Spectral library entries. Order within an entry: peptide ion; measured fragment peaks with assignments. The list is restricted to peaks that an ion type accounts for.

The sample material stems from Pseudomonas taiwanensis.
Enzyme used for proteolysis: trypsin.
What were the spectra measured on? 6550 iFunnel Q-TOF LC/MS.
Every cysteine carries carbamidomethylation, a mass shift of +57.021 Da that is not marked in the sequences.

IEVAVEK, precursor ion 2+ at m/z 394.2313
72.081 6 V immonium
84.045 2 E-H2O immonium
86.096 100 L/I immonium
102.056 2 E immonium
143.118 5 int. VA-CO
147.112 8 y1
171.111 5 int. VA
215.139 27 a2
243.134 38 b2
258.145 6 y2-H2O
276.157 4 y2
282.146 2 int. EVA-H2O
300.156 5 int. EVA
342.204 2 b3
375.225 7 y3
399.225 2 int. EVAV
446.262 8 y4
512.308 2 b5
545.329 41 y5
656.361 2 y6-H2O
657.351 1 y6-NH3
674.370 27 y6
Conf.: firm